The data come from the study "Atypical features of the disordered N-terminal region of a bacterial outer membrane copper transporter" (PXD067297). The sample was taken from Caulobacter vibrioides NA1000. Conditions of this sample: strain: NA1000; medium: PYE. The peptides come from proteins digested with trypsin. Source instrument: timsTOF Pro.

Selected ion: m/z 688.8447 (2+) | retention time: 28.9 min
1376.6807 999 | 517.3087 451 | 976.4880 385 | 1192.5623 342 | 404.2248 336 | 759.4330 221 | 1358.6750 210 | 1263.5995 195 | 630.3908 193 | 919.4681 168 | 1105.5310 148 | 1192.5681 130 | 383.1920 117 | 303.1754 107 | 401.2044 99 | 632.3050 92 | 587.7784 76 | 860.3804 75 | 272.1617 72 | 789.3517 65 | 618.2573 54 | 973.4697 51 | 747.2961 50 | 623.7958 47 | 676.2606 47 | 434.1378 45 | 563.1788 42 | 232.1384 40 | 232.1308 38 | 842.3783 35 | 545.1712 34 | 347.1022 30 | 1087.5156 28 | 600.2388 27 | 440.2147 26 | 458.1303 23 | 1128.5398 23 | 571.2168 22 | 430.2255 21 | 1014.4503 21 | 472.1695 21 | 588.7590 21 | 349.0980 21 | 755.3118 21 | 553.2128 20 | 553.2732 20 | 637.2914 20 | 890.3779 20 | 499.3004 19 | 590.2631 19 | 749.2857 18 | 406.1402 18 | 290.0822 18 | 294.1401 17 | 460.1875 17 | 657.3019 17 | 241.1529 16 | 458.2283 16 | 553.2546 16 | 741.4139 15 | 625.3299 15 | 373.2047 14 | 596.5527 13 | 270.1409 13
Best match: LASEGC[+57.0215]EILTAGR
Chance of being right: 99%
Close rivals: n/a
Mods: carbamidomethylation on C6 | Elemental formula: C56H97N17O21S | Theoretical neutral mass: 1375.6766 Da | Mass error: -1.2 ppm | Cleavages seen: 11 of 12 | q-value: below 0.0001 | Organism: Caulobacter vibrioides | Observed mass: 1375.675 Da
Peak annotations: p = 1376.68, y5 = 517.31, y9 = 976.49, y11 = 1192.56, y4 = 404.22, y7 = 759.43, y12 = 1263.60, y6 = 630.39, y8 = 919.47, y10 = 1105.53, b4-H2O = 383.19, y3 = 303.18, b4 = 401.20, y12^2 = 632.31, y11-H2O^2 = 587.78, b8 = 860.38, b3 = 272.16, b6 = 618.26, b9 = 973.47, b7 = 747.30, y12-NH3^2 = 623.80, y2 = 232.14, b8-H2O = 842.38, internal EGC[+57.0215] = 347.10, y10-H2O = 1087.52, b6-H2O = 600.24, b5-H2O = 440.21, y10^2 = 553.27, y5-H2O = 499.30, a6 = 590.26, internal C[+57.0215]E = 290.08, internal GC[+57.0215]EI = 460.19, b5 = 458.23, y7-H2O = 741.41